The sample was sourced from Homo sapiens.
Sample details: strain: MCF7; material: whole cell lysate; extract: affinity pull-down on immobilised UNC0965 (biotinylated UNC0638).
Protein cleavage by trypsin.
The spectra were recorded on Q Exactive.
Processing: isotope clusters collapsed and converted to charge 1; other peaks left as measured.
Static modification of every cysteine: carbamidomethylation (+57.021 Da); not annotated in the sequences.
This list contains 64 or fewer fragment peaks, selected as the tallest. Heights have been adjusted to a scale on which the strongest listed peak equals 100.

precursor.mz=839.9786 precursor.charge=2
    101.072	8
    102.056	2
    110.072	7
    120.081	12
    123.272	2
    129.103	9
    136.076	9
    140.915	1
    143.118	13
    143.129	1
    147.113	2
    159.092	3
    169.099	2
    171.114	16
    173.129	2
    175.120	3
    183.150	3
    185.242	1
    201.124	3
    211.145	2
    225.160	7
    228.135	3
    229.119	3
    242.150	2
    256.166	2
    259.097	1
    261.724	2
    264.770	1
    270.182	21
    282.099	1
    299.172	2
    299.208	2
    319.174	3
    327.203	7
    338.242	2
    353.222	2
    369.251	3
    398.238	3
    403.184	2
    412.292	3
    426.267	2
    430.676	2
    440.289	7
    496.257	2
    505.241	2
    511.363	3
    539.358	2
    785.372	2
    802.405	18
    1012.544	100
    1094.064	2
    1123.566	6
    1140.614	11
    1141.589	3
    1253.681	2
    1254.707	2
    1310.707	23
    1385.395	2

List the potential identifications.
* GLVVGLQPLPLSGEGSR [99%]

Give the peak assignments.
101.072 = imm Q; 102.056 = imm E; 143.118 = a2; 171.114 = b2; 173.129 = int. LS-28; 175.120 = y1; 183.150 = int. PL-28; 201.124 = int. LS; 211.145 = int. PL; 242.150 = int. LQ; 256.166 = int. VVG; 270.182 = b3; 299.172 = int. GLQ; 319.174 = y3; 369.251 = b4; 426.267 = b5; 505.241 = y5; 511.363 = a6; 539.358 = b6; 802.405 = y8; 1012.544 = y10; 1123.566 = y11-17; 1140.614 = y11; 1253.681 = y12; 1310.707 = y13